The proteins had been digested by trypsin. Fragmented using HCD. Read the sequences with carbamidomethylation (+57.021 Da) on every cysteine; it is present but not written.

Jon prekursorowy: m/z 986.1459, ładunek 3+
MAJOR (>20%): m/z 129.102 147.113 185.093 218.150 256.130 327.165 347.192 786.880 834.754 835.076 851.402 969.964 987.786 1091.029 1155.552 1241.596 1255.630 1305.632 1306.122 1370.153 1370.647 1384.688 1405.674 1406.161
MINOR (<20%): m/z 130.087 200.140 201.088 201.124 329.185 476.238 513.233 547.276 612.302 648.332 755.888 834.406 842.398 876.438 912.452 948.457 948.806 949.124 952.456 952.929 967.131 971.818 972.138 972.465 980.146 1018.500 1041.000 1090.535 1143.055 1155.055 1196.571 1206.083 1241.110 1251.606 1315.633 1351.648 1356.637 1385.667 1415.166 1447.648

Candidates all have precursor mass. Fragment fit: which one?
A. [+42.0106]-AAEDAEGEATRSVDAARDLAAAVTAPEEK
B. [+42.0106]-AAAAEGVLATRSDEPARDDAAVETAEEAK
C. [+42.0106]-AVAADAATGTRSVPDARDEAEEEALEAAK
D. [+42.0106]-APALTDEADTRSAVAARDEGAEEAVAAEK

Option B: [+42.0106]-AAAAEGVLATRSDEPARDDAAVETAEEAK. Looking at matched b and y ions, we get 3 for A, 27 for B, 5 for C and 4 for D.

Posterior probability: 0.99
Assigned peaks:
y(1)-H2O	129.10
y(1)-NH3	130.09
y(1)	147.11
b(2)	185.09
y(2)-H2O	200.14
AE internal	201.09
y(2)-NH3	201.12
y(2)	218.15
b(3)	256.13
b(4)	327.17
y(3)-H2O	329.19
y(3)	347.19
y(4)	476.24
b(6)	513.23
y(5)	547.28
b(7)	612.30
y(6)	648.33
y(15)++	786.88
y(16)-H2O++	842.40
y(16)++	851.40
y(8)	876.44
b(18)++	912.45
y(28)+++	948.46
b(19)++	969.96
precursor-H2O+++	980.15
y(10)	1018.50
b(21)++	1041.00
b(22)++	1090.54
b(23)++	1155.06
b(23)++ isotope	1155.55
b(24)-H2O++	1196.57
b(25)++	1241.11
b(13)	1255.63
b(26)++	1305.63
y(25)++	1315.63
b(27)++	1370.15
b(27)++ isotope	1370.65
b(14)	1384.69
b(28)++	1405.67